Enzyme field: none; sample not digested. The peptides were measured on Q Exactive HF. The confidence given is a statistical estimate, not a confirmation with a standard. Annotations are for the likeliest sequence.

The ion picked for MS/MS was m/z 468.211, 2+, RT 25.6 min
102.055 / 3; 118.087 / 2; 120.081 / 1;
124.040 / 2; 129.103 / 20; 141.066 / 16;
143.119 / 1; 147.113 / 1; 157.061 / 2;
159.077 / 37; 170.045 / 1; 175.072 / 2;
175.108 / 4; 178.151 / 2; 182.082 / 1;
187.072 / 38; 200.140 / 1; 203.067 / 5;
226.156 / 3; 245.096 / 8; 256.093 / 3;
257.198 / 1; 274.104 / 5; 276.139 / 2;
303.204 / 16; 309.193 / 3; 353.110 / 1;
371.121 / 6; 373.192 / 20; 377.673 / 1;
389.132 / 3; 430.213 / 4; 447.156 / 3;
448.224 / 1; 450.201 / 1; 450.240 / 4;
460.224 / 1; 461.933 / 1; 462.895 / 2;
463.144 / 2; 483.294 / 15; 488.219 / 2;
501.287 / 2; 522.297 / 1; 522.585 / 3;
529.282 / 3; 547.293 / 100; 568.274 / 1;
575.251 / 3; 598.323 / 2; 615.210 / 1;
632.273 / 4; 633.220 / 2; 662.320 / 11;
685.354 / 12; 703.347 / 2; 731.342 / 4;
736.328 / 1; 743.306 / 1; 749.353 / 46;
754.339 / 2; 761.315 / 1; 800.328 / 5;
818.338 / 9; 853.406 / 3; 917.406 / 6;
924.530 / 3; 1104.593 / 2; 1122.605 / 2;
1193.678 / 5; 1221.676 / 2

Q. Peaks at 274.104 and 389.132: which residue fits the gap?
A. The step is 115.028; aspartate (D) has residue mass 115.027 and matches it.

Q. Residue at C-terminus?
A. V (valine).

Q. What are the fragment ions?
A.
- y1, 118.087
- y2, 175.108
- y3, 303.204
- y4, 450.240
- y5, 547.293
- y6, 662.320
- y7, 749.353
- b2, 187.072
- b3, 274.104
- b4, 389.132
- b6, 633.220
- b7, 761.315
- b8, 818.338
- y5-CH4SO, 483.294
- y6-CH4SO, 598.323
- y7-CH4SO, 685.354
- y7-H2O, 731.342
- b3-H2O, 256.093
- b4-H2O, 371.121
- b6-H2O, 615.210
- b7-H2O, 743.306
- b8-CH4SO, 754.339
- b8-H2O, 800.328
- a2, 159.077
- SD-CO internal, 175.072
- SD internal, 203.067
- PM(+15.99) internal, 245.096
- M(+15.99)K internal, 276.139
- PM(+15.99)K internal, 373.192
- PM(+15.99)KG internal, 430.213
- SDPM(+15.99) internal, 447.156
- DPM(+15.99)K internal, 488.219
- imm(E), 102.055

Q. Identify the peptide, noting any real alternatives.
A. GESDPM(+15.99)KGV
Confidence: 0.99

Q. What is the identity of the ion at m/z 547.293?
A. That's y5 at m/z 547.293, in other words the last 5 residues (PMKGV), charge 1+.